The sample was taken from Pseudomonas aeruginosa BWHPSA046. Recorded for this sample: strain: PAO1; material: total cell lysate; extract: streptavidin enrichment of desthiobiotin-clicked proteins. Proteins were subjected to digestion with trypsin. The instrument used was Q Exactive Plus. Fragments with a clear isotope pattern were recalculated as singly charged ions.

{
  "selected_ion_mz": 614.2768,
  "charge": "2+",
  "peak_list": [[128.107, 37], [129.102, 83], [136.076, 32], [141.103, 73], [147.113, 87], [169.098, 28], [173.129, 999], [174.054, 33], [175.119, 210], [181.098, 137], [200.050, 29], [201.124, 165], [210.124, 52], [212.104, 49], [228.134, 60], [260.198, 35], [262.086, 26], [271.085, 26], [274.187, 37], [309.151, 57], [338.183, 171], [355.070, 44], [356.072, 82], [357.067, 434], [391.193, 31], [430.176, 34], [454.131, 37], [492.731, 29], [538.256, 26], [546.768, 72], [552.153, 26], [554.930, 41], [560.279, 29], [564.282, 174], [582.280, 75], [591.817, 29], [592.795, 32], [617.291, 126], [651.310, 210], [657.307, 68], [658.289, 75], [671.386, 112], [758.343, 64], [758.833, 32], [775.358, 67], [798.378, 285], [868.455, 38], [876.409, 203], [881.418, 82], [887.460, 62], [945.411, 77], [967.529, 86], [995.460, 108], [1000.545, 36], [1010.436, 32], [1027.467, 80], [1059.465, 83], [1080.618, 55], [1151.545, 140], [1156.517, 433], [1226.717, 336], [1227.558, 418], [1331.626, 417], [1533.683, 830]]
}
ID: APNM(+15.99)FSPEYR
Est. probability: 99%
Next best: none
PTMs: oxidation on M4
Elemental formula: C54H78N14O17S
Mass error: +0.0 ppm
Share of listed intensity explained: 25%
Bond coverage: 8 of 9
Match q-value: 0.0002
Explained peaks:
m/z 136.076: Imm-Y
m/z 141.103: a2+
m/z 169.098: b2+
m/z 175.119: y1+
m/z 338.183: y2+
m/z 430.176: b4+
m/z 564.282: y4+
m/z 582.280: p-CH4SO++
m/z 651.310: y5+
m/z 798.378: y6+
m/z 881.418: y7-CH4SO+
m/z 945.411: y7+
m/z 995.460: y8-CH4SO+
m/z 1059.465: y8+
m/z 1156.517: y9+